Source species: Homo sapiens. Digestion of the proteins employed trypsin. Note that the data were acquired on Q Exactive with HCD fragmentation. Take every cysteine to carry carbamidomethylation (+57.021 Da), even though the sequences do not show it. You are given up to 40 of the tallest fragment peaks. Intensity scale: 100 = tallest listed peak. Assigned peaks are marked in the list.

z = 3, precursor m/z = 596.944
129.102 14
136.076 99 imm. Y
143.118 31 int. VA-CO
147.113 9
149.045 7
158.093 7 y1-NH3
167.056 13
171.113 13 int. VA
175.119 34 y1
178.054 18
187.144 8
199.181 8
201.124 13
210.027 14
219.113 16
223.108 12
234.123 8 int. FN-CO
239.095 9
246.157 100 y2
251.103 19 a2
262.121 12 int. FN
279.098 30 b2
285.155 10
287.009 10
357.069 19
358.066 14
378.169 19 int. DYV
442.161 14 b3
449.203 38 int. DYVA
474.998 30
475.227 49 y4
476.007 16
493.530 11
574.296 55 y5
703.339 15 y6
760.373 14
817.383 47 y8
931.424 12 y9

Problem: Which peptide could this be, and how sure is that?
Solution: YDYVAVFNGGEVNDAR
Reliability: confident, 99%

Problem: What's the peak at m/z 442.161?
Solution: You are looking at b3 at m/z 442.161, which corresponds to the first 3 residues (YDY), charge 1+.

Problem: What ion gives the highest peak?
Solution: The peak at m/z 246.157 is the ion y2, which here means the last 2 residues (AR), charge 1+.

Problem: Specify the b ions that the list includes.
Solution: b2 and b3.